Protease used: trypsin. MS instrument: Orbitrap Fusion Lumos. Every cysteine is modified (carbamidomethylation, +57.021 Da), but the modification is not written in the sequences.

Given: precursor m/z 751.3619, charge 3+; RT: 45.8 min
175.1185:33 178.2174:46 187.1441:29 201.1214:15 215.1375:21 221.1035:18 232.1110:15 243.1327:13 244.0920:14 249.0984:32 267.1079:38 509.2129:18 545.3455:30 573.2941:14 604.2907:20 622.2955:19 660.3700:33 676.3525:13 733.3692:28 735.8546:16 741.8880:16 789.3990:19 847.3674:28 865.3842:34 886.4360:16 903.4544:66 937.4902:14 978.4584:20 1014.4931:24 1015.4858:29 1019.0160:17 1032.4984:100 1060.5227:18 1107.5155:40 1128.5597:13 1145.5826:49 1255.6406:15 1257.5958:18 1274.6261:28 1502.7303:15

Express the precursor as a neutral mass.
2251.064 Da, from (m/z − 1.00728) × 3.

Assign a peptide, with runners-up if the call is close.
EHQNIQDLEIENEDLKER
P(correct): 0.99
Also possible: none

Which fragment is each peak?
175.1185 y1; 215.1375 int LE-28; 243.1327 int LE; 244.0920 int QD; 249.0984 b2-18; 267.1079 b2; 509.2129 b4; 545.3455 y4; 573.2941 y9(2+); 604.2907 b5-18; 622.2955 b5; 660.3700 y5; 789.3990 y6; 847.3674 b7-18; 865.3842 b7; 886.4360 y7-17; 903.4544 y7; 978.4584 b8; 1014.4931 y8-18; 1015.4858 y8-17; 1032.4984 y8; 1107.5155 b9; 1128.5597 y9-17; 1145.5826 y9; 1257.5958 y10-17; 1274.6261 y10; 1502.7303 y12

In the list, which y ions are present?
y1, y4, y5, y6, y7, y8, y9, y10 and y12.

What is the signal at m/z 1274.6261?
m/z 1274.6261, ion y10, the last 10 residues (EIENEDLKER), charge 1+.